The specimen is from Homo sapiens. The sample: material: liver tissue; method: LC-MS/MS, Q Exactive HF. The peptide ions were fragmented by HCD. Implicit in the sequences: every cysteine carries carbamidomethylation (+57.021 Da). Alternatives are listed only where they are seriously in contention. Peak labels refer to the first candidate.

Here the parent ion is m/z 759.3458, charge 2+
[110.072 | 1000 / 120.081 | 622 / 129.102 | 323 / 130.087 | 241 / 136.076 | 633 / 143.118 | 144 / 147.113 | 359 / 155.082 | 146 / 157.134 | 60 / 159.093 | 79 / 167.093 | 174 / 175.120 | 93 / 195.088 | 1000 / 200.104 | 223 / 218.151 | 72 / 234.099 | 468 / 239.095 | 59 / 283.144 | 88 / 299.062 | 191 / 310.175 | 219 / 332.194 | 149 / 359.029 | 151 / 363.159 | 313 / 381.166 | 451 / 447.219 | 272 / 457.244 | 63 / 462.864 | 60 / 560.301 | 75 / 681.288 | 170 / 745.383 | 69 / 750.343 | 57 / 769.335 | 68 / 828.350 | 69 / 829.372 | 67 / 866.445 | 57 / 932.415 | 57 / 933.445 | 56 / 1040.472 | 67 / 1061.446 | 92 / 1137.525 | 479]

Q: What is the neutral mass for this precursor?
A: Multiplying (m/z − 1.00728) by 2 gives a neutral mass of 1516.677 Da.

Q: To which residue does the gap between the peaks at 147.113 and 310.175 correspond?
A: The spacing comes out at 163.062. That corresponds to tyrosine (Y), residue mass 163.063.

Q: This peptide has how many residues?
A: Residues: 12.

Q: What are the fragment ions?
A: y1+ at 147.113, y2+ at 310.175, y3+ at 457.244, y8+ at 1040.472, y9+ at 1137.525, b2+ at 195.088, b3+ at 381.166, b7+ at 769.335, b9+ at 1061.446, y1-H2O+ at 129.102, y1-NH3+ at 130.087, b3-H2O+ at 363.159, a2+ at 167.093, precursor-H2O++ at 750.343, int PG at 155.082, int PGSFYE at 681.288, imm. H at 110.072, imm. F at 120.081, imm. Y at 136.076, imm. W at 159.093

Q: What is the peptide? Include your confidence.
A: HGWPGSFYEFYK
Chance of being right: 99%

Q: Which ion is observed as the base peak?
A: The ion imm. H accounts for m/z 110.072: the immonium ion of histidine.

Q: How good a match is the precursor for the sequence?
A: Theory gives m/z 759.3461; the error is then -0.3 ppm.

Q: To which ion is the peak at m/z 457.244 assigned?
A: mz=457.244; ion=y3+; description=the last 3 residues (FYK), charge 1+